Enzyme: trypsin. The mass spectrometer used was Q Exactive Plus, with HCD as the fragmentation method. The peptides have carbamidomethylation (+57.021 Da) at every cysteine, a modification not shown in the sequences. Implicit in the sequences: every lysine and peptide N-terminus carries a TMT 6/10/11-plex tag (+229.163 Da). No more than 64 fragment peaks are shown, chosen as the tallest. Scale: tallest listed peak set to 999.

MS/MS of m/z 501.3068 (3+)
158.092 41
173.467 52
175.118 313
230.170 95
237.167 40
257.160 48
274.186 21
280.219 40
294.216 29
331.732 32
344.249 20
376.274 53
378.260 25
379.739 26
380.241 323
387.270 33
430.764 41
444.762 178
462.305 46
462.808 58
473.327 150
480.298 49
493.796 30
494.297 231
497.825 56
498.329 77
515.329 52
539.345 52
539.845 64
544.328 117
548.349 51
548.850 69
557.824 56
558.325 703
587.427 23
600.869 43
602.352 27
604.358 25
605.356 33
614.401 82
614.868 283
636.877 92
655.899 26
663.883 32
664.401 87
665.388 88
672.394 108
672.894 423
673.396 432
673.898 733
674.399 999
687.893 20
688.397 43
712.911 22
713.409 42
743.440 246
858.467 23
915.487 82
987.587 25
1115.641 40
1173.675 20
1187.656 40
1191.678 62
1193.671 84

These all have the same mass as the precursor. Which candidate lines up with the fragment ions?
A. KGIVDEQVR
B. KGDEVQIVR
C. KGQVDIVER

Selected: B, KGDEVQIVR.

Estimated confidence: confident, 99%
Assignments:
158.092 y1-NH3
175.118 y1
230.170 whole tag
257.160 y2-NH3
274.186 y2
294.216 b1++
380.241 b3++
387.270 y3
444.762 b4++
494.297 b5++
515.329 y4
558.325 b6++
587.427 b1
614.401 y5
614.868 b7++
664.401 b8++
743.440 y6
858.467 y7
915.487 y8
987.587 b5
1115.641 b6